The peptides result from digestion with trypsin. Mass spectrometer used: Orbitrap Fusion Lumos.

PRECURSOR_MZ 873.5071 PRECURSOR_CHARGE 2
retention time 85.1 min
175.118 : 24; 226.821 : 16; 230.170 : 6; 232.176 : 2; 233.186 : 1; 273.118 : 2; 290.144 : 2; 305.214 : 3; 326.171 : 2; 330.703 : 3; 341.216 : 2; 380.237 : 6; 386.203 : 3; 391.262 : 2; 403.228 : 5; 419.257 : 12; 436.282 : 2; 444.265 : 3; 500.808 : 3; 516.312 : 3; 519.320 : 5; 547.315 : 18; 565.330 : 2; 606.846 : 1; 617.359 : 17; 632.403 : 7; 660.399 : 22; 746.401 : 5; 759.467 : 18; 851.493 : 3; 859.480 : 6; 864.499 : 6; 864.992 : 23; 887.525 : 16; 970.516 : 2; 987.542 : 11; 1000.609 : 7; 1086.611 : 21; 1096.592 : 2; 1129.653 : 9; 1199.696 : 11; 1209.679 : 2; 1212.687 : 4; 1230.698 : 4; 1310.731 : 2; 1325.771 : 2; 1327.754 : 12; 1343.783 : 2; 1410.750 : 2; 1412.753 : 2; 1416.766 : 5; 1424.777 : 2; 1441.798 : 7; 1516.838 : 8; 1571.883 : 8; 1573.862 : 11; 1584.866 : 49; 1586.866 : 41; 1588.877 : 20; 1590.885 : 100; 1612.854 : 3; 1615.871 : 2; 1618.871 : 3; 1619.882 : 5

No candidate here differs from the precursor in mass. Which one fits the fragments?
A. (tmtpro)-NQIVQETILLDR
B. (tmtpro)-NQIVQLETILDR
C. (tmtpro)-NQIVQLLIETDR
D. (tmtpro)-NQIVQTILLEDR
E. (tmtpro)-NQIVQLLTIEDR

Option B. Count the b and y ions that match: 17 for A, 21 for B, 15 for C, 13 for D and 15 for E.

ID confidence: 99%
Identified fragments: y1 175.118 | parent-NH3 2+ 864.992 | b3 660.399 | y9 1086.611 | b2 547.315 | b4 759.467 | y5 617.359 | b5 887.525 | b1 419.257 | y11 1327.754 | y8 987.542 | y10 1199.696 | b7 1129.653 | b11 1571.883 | a3 632.403 | b6 1000.609 | parent-H2O 2+ 864.499 | y7 859.480 | y6 746.401 | a2 519.320 | y3 403.228 | b8 1230.698 | b8-H2O 1212.687 | y3-NH3 386.203 | whole tag 305.214 | y4 516.312 | y2-NH3 273.118 | y2 290.144 | y11-NH3 1310.731 | a1 391.262 | b9 1343.783 | b9-H2O 1325.771 | y8-NH3 970.516 | int. QIV 341.216